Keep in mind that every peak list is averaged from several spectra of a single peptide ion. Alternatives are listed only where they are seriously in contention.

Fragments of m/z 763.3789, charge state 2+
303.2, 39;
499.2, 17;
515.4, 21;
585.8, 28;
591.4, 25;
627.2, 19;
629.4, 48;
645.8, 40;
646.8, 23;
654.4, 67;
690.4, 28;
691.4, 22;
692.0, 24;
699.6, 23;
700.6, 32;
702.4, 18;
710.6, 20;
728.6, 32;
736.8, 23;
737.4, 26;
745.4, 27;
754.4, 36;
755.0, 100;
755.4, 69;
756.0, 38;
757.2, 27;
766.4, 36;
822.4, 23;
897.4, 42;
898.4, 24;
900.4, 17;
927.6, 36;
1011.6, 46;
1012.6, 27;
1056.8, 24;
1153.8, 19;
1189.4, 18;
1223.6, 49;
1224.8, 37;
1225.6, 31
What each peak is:
mz,ion
303.2,y2
515.4,y4
585.8,y10^2
629.4,y5
654.4,y11^2
690.4,b12^2
728.6,y6
754.4,prec-18^2
897.4,b8
898.4,b8+i
927.6,y8
1011.6,b9
1012.6,b9+i
1056.8,y9
1223.6,b11
Suggested sequence: AFHNEAQVNPDRK
Estimated confidence: 99%
Other possibilities: none found
Elemental formula: C65H100N22O21 | Calculated monoisotopic mass: 1524.7433 Da | Share of listed intensity explained: 42%

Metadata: Organism(s): Danio rerio. Precursor fragmentation: CID. Expect fragment mass errors of up to 0.5 m/z.